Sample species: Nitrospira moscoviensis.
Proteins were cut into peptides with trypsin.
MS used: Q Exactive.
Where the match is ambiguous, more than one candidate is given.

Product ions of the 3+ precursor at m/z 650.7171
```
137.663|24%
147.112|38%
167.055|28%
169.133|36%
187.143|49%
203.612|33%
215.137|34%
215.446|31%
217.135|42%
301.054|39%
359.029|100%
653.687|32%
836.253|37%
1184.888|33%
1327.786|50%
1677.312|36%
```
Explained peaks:
147.112  y1
1327.786  y12
215.137  b2
187.143  a2
Call: ITGITHPTGKPVEILFVK 60%